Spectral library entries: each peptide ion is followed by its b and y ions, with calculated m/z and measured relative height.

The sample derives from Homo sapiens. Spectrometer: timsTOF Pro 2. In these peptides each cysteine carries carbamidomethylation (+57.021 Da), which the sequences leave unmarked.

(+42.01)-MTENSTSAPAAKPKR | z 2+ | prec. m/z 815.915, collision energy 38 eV
(400.267,54) y3
(518.192,85) b4
(528.362,37) y4
(599.399,31) y5
(605.224,80) b5
(767.489,56) y7
(838.526,61) y8
(925.558,57) y9
(1026.605,65) y10
(1113.637,100) y11
(1227.680,13) y12

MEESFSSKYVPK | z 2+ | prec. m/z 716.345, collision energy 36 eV
(244.166,100) y2
(390.133,33) b3
(477.165,29) b4
(634.392,87) y5
(721.424,29) y6
(926.392,32) b8
(955.525,74) y8
(1042.557,46) y9
(1089.456,78) b9
(1171.599,38) y10
(1188.524,55) b10

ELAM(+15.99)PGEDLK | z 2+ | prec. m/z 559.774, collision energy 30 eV
(243.134,37) b2
(260.197,29) y2
(314.171,34) b3
(375.224,15) y3
(461.206,33) b4
(504.266,13) y4
(561.288,18) y5
(615.281,17) b6
(658.341,100) y6
(744.323,16) b7
(805.376,20) y7
(859.350,13) b8
(876.413,31) y8
(972.434,13) b9
(989.497,4) y9

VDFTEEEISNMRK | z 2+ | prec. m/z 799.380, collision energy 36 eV
(215.103,89) b2
(362.171,69) b3
(434.254,32) y3
(463.219,41) b4
(548.297,81) y4
(592.261,41) b5
(635.329,93) y5
(721.304,65) b6
(748.413,75) y6
(850.346,26) b7
(877.456,100) y7
(963.431,41) b8
(1006.499,100) y8
(1135.541,41) y9
(1236.589,53) y10
(1383.657,44) y11
(1498.684,38) y12

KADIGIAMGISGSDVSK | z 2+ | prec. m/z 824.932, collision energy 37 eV
(315.166,23) b3
(485.272,75) b5
(598.356,81) b6
(679.326,87) y7
(800.433,54) b8
(849.431,100) y9
(970.539,23) b10
(980.472,40) y10
(1164.593,77) y12
(1221.614,46) y13
(1334.698,90) y14
(1449.725,21) y15

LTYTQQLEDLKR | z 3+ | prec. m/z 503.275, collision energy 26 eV
(215.139,29) b2
(303.214,18) y2
(416.298,31) y3
(451.259,40) y7++
(479.250,18) b4
(515.288,41) y8++
(531.325,18) y4
(565.812,21) y9++
(607.309,8) b5
(647.344,73) y10++
(660.367,28) y5
(667.354,4) b11++
(697.867,100) y11++
(735.367,13) b6
(773.452,31) y6
(901.510,19) y7
(1029.569,22) y8
(1130.616,18) y9

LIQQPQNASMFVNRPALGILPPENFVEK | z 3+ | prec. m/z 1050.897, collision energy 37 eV
(355.234,96) b3
(483.293,98) b4
(678.382,61) y12++
(708.404,47) b6
(762.427,88) y14++
(822.447,52) b7
(862.430,61) y7
(893.484,74) b8
(897.499,100) y16++
(955.009,48) b17++
(959.483,53) y8
(1020.568,31) y18++
(1072.567,35) y9
(1086.088,67) y19++
(1096.604,67) b20++
(1111.556,26) b10
(1222.144,63) y22++
(1334.699,75) y24++
(1398.729,55) y25++

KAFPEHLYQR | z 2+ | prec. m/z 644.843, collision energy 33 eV
(347.208,63) b3
(466.241,24) y3
(579.325,29) y4
(710.362,30) b6
(716.384,36) y5
(823.446,21) b7
(845.426,24) y6
(942.479,100) y7
(986.509,32) b8
(1089.548,26) y8
(1114.568,22) b9
(1160.585,12) y9

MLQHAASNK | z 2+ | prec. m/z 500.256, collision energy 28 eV
(245.132,56) b2
(261.156,39) y2
(348.188,32) y3
(373.190,43) b3
(419.225,69) y4
(490.262,100) y5
(510.249,46) b4
(581.286,59) b5
(627.321,98) y6
(652.324,44) b6
(739.356,84) b7
(755.379,45) y7
(853.398,34) b8
(868.464,55) y8

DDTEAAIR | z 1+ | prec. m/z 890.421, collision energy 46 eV
(359.240,13) y3
(430.277,84) y4
(461.151,95) b4
(532.189,42) b5
(603.226,84) b6
(660.367,100) y6
(716.310,52) b7
(775.394,79) y7

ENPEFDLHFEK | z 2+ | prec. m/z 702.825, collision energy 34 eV
(244.093,43) b2
(276.155,34) y2
(423.224,67) y3
(470.188,34) b4
(560.283,25) y4
(673.367,16) y5
(788.394,71) y6
(845.368,21) b7
(935.462,100) y7
(1064.505,57) y8
(1129.495,27) b9
(1161.557,37) y9

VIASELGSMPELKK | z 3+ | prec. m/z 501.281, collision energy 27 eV
(275.208,27) y2
(284.197,13) b3
(371.229,15) b4
(388.292,17) y3
(416.733,22) y7++
(445.244,5) y8++
(500.271,20) b5
(501.786,8) y9++
(517.334,6) y4
(566.308,25) y10++
(609.824,43) y11++
(614.387,100) y5
(645.342,53) y12++
(670.377,13) b7
(701.884,20) y13++
(745.428,13) y6
(757.409,18) b8
(832.460,26) y7
(889.481,39) y8
(1002.565,22) y9
(1131.608,13) y10
(1218.640,13) y11
(1289.677,11) y12

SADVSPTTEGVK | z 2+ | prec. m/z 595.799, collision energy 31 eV
(274.103,23) b3
(373.172,15) b4
(432.245,10) y4
(460.204,23) b5
(533.293,10) y5
(634.341,8) y6
(731.393,77) y7
(759.352,8) b8
(818.425,100) y8
(888.395,5) b9
(917.494,23) y9
(945.416,7) b10
(1032.521,9) y10
(1103.558,2) y11

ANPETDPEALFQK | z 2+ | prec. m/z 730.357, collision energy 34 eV
(412.183,91) b4
(422.240,95) y3
(535.324,90) y4
(628.257,52) b6
(832.456,100) y7
(947.483,88) y8
(1038.474,47) b10
(1048.531,67) y9
(1185.542,17) b11